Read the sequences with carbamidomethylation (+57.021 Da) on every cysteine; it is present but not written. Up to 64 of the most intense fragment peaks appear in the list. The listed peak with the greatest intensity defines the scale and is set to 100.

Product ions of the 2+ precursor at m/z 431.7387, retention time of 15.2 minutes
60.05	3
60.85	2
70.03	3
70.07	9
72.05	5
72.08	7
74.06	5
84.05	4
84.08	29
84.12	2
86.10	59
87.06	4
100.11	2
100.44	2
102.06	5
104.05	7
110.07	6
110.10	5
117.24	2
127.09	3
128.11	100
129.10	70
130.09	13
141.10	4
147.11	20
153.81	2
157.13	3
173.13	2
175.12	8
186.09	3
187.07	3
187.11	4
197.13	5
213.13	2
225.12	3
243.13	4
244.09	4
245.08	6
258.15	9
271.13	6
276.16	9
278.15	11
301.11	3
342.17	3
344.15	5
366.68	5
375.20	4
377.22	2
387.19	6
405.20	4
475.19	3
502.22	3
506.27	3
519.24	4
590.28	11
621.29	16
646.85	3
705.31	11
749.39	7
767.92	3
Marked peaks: 129.10 y1-H2O | 86.10 imm(L/I) | 84.08 imm(K-NH3) | 147.11 y1 | 621.29 y5 | 130.09 y1-NH3 | 278.15 y2 | 72.08 imm(V) | 749.39 y6 | 104.05 imm(M) | 366.68 y6-NH3(2+) | 344.15 int. DEV | 102.06 imm(E) | 84.05 imm(E-H2O) | 375.20 y6(2+) | 506.27 y4 | 475.19 int. DEVM | 377.22 y3
Proposed peptide: LKDEVMK (fairly high, 90%)
Formula: C37H67N9O12S | Theoretical neutral mass: 861.4630 Da | Bond coverage: 6 of 6 | Order taken from the database: none

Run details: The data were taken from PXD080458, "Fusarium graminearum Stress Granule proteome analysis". The biological source of the sample is Fusarium graminearum. The protein sample was treated with trypsin for digestion. The spectra were recorded on Q Exactive.